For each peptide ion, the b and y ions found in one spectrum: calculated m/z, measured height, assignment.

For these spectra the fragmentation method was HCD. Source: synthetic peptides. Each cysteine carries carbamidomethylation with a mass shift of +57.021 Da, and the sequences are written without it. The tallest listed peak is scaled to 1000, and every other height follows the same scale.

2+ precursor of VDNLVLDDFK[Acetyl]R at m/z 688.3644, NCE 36
x = 175.119 rel = 140 label = y1, x = 215.103 rel = 180 label = b2, x = 329.146 rel = 550 label = b3, x = 345.224 rel = 30 label = y2, x = 442.230 rel = 180 label = b4, x = 492.293 rel = 330 label = y3, x = 541.298 rel = 20 label = b5, x = 607.320 rel = 350 label = y4
x = 722.347 rel = 320 label = y5, x = 835.431 rel = 1000 label = y6, x = 934.499 rel = 670 label = y7, x = 1047.583 rel = 100 label = y8, x = 1161.626 rel = 50 label = y9, x = 1276.653 rel = 40 label = y10

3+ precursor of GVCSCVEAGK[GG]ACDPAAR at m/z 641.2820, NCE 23
x = 157.097 rel = 140 label = b2, x = 175.119 rel = 20 label = y1, x = 317.128 rel = 150 label = b3, x = 345.155 rel = 30 label = y6(2+), x = 380.674 rel = 30 label = y7(2+), x = 404.160 rel = 20 label = b4, x = 414.246 rel = 210 label = y4, x = 501.743 rel = 50 label = y8(2+)
x = 529.273 rel = 80 label = y5, x = 530.254 rel = 130 label = y9(2+), x = 564.190 rel = 20 label = b5, x = 565.772 rel = 120 label = y10(2+), x = 581.753 rel = 30 label = b10(2+), x = 617.271 rel = 30 label = b11(2+), x = 630.294 rel = 150 label = y11(2+), x = 663.259 rel = 30 label = b6
x = 679.828 rel = 140 label = y12(2+), x = 689.304 rel = 160 label = y6, x = 754.800 rel = 40 label = b13(2+), x = 759.843 rel = 200 label = y13(2+), x = 760.341 rel = 330 label = y7, x = 792.302 rel = 30 label = b7, x = 803.359 rel = 640 label = y14(2+), x = 863.339 rel = 30 label = b8
x = 874.363 rel = 50 label = b16(2+), x = 883.374 rel = 1000 label = y15(2+), x = 1002.479 rel = 10 label = y8, x = 1059.500 rel = 50 label = y9, x = 1130.537 rel = 40 label = y10, x = 1162.498 rel = 10 label = b10, x = 1259.580 rel = 30 label = y11

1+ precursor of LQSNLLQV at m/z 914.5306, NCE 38
x = 242.150 rel = 1000 label = b2, x = 246.145 rel = 109 label = y2, x = 329.182 rel = 185 label = b3, x = 443.225 rel = 315 label = b4, x = 556.309 rel = 272 label = b5, x = 669.393 rel = 22 label = b6

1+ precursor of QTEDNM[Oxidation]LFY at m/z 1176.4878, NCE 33
x = 230.114 rel = 444 label = b2, x = 329.150 rel = 333 label = y2, x = 359.156 rel = 222 label = b3, x = 474.183 rel = 444 label = b4, x = 588.226 rel = 889 label = b5, x = 735.261 rel = 1000 label = b6, x = 848.345 rel = 444 label = b7